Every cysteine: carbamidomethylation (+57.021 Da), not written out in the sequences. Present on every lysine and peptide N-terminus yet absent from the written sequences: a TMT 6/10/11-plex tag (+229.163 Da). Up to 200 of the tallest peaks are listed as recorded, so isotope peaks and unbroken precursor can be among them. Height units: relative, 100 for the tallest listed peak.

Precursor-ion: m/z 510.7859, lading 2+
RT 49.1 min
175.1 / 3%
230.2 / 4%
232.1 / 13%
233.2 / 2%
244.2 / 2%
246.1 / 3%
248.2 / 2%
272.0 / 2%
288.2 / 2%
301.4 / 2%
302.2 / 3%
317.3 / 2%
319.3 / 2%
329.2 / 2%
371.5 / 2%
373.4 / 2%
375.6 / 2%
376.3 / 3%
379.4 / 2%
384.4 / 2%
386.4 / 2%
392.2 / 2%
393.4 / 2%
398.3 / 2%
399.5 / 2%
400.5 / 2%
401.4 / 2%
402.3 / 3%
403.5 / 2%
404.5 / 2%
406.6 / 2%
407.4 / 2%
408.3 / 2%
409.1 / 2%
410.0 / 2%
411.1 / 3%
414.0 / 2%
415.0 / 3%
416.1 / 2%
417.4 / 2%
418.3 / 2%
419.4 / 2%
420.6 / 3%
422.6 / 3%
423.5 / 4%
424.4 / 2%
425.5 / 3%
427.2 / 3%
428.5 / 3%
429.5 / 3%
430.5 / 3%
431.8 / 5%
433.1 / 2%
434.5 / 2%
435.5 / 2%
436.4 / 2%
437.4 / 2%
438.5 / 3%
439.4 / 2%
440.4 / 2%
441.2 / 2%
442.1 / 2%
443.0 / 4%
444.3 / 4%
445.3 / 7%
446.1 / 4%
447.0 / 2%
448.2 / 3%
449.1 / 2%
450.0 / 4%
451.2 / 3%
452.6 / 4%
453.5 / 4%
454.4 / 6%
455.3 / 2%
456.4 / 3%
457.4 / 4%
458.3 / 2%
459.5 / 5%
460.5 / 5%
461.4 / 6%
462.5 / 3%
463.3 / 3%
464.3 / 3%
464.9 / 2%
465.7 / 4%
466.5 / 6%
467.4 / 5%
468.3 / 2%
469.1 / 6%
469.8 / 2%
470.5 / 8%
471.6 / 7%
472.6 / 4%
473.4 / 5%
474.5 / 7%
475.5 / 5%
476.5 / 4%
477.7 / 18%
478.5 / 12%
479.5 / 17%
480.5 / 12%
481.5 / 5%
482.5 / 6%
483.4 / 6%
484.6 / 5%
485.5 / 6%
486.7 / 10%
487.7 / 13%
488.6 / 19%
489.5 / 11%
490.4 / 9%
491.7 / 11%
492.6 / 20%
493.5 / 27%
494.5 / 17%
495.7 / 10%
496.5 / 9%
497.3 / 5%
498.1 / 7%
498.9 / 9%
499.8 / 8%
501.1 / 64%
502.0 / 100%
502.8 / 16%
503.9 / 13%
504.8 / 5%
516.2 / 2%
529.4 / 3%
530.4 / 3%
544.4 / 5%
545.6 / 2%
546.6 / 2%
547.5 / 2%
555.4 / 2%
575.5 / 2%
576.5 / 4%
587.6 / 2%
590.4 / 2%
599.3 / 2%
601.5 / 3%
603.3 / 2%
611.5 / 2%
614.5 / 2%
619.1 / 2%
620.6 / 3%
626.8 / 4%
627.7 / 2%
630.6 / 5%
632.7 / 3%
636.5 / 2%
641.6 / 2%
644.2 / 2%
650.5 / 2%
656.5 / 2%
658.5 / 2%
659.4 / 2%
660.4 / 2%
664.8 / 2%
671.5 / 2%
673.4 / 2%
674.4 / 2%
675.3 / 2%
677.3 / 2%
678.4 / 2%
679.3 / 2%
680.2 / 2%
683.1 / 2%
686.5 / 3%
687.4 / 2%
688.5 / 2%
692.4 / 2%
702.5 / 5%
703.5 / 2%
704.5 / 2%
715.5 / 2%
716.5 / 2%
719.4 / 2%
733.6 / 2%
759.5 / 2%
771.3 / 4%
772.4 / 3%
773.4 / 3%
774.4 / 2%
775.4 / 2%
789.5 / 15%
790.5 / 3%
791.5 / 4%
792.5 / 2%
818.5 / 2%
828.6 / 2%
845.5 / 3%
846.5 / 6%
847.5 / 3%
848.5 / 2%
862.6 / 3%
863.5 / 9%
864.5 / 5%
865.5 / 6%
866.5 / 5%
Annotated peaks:
502.0	precursor-H2O(2+)
445.3	b2
846.5	b7
544.4	b3
702.5	b5
175.1	y1
427.2	b2-H2O
847.5	b7 iso1
317.3	b1
759.5	b6
703.5	b5 iso1
Match: SQVGTGSR, 0.95
Modified residues: only the fixed ones; Formula: C38[13C]4H74N13[15N]O15; Calculated monoisotopic mass: 1019.5563 Da; Matched intensity: 14%; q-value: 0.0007; Protein's organism: Synechococcus elongatus; Neutral mass: 1019.557 Da; Order not fixed by the main ion series: G4-T5

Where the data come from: The sample was taken from Synechococcus elongatus PCC 7942 = FACHB-805. enzyme=trypsin. Mass spectrometer: Orbitrap Fusion Lumos. Fragmentation method: CID. The fragment scans are low resolution (about ±0.5 m/z).